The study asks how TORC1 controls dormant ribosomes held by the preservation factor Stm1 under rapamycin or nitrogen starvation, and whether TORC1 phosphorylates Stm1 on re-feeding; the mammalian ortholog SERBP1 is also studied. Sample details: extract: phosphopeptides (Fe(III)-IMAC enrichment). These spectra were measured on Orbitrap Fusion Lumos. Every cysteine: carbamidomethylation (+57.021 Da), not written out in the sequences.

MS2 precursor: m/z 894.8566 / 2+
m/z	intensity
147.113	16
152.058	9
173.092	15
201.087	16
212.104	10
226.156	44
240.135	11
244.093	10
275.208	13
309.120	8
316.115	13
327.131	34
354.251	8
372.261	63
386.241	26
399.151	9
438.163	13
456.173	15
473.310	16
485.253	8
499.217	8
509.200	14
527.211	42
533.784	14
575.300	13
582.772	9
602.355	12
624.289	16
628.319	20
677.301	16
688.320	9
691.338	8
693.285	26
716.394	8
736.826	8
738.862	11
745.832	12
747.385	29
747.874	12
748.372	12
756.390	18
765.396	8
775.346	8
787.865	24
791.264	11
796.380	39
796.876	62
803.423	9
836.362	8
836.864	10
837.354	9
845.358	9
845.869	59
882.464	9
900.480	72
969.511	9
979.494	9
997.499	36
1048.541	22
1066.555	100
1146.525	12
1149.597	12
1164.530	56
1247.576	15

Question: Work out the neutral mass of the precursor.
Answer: Multiplying (m/z − 1.00728) by 2 gives a neutral mass of 1787.699 Da.

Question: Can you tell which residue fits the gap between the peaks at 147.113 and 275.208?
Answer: A difference of 128.095 is observed; it matches lysine (K), residue mass 128.095.

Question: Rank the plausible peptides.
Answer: AEDGAT[Phospho]PS[Phospho]PSNETPKK
Confidence: very strong, 99%
Also possible: n/a

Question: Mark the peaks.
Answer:
1066.555	y10-H3PO4
900.480	y8
372.261	y3
845.869	precursor-H3PO4²⁺
1164.530	y10
226.156	int PK
527.211	b6-H3PO4
201.087	b2
473.310	y4
147.113	y1
624.289	y11-H3PO4²⁺
173.092	a2
1247.576	y11-H3PO4
533.784	y10-H3PO4²⁺
316.115	b3
275.208	y2
1146.525	y10-H2O
745.832	y14-H3PO4²⁺
602.355	y5
791.264	b8-H3PO4
244.093	int NE
582.772	y10²⁺
803.423	y7
882.464	y8-H2O
688.320	y13-H3PO4²⁺
485.253	y9-H3PO4²⁺
354.251	y3-H2O
716.394	y6

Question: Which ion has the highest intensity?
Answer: The ion at m/z 1066.555 is y10-H3PO4, corresponding to the last 10 residues (PSPSNETPKK), charge 1+ after loss of phosphoric acid.